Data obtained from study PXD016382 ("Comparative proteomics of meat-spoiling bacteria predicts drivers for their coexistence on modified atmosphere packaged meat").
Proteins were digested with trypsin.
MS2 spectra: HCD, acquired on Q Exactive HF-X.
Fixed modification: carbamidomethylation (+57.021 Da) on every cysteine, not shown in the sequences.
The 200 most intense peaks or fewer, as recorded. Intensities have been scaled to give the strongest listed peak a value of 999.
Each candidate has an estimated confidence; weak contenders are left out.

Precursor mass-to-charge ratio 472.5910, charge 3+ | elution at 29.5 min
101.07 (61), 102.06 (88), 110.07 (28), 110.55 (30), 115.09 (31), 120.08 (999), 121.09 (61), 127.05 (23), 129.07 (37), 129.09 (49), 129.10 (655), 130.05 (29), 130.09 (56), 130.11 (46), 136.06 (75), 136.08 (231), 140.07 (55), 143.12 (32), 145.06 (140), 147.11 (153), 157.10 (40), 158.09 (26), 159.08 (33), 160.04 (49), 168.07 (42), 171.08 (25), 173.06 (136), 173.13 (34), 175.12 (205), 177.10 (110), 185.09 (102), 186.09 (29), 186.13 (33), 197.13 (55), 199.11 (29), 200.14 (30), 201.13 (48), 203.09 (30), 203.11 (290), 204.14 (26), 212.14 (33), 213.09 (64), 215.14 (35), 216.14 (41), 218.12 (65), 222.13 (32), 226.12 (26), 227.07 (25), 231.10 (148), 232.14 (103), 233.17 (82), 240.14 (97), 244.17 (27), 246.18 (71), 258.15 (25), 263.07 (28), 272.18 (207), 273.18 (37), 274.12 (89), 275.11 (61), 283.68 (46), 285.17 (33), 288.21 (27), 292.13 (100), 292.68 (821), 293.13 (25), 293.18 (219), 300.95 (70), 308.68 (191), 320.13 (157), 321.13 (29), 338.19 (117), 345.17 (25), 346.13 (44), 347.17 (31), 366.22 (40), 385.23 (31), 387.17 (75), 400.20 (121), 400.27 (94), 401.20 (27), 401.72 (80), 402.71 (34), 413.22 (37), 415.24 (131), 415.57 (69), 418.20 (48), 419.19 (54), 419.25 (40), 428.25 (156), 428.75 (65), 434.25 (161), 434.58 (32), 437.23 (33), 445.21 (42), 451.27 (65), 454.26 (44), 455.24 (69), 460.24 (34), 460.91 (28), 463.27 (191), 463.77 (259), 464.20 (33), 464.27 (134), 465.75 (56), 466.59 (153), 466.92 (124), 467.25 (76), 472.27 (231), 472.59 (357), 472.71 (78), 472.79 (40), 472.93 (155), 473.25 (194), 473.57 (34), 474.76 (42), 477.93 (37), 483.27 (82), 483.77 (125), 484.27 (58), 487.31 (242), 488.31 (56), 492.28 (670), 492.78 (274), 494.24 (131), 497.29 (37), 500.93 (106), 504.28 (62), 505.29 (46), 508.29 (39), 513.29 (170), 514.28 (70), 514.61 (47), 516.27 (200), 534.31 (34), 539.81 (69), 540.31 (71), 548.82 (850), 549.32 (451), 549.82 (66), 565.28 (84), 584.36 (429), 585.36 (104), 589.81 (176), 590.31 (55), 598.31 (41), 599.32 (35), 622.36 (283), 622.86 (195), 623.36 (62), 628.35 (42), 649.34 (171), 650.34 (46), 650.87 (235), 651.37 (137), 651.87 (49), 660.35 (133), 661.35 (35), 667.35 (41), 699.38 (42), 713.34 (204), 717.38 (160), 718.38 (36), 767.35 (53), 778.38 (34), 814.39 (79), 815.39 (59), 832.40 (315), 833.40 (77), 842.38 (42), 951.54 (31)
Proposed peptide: N[Deamidated]GFIQRDPSKPR
Confidence: 99%
Mods: deamidation on N1; Chemical formula: C61H98N20O19; Calculated monoisotopic mass: 1414.7317 Da; Share of listed intensity explained: 56%; From protein: LexA repressor (lexA, A0A2R8A0E7); Position in protein: 54-65; Measured neutral mass: 1414.751 Da; Residues the ladder does not order: none
Annotated peaks:
- immonium Q, 101.07
- immonium F, 120.08
- immonium F+i, 121.09
- a2, 145.06
- int(PS-CO), 157.10
- y1-NH3, 158.09
- b2, 173.06
- y1, 175.12
- int(PS), 185.09
- int(DP), 213.09
- int(SK), 216.14
- y2, 272.18
- y2+i, 273.18
- y5-H2O²⁺, 283.68
- int(QR), 285.17
- a3, 292.13
- y5²⁺, 292.68
- y5²⁺+i, 293.18
- b3, 320.13
- b3+i, 321.13
- y9³⁺, 366.22
- int(QRD), 400.20
- y3, 400.27
- y10³⁺, 415.24
- y10³⁺+i, 415.57
- y7-H2O²⁺, 419.25
- y7²⁺, 428.25
- y7²⁺+i, 428.75
- y11³⁺, 434.25
- y11³⁺+i, 434.58
- parent-H2O³⁺, 466.59
- parent-H2O³⁺+i, 466.92
- parent-H2O³⁺+2i, 467.25
- parent³⁺, 472.59
- parent³⁺+i, 472.93
- y8-H2O²⁺, 483.27
- y8-NH3²⁺, 483.77
- y8-NH3²⁺+i, 484.27
- y4, 487.31
- y4+i, 488.31
- y8²⁺, 492.28
- y8²⁺+i, 492.78
- int(IQRD), 513.29
- y9-H2O²⁺, 539.81
- y9-NH3²⁺, 540.31
- y9²⁺, 548.82
- y9²⁺+i, 549.32
- y9²⁺+2i, 549.82
- y5, 584.36
- y10²⁺, 622.36
- y10²⁺+i, 622.86
- y10²⁺+2i, 623.36
- y11²⁺, 650.87
- y11²⁺+i, 651.37
- y11²⁺+2i, 651.87
- b6, 717.38
- b6+i, 718.38
- b7-H2O, 814.39
- b7-H2O+i, 815.39
- b7, 832.40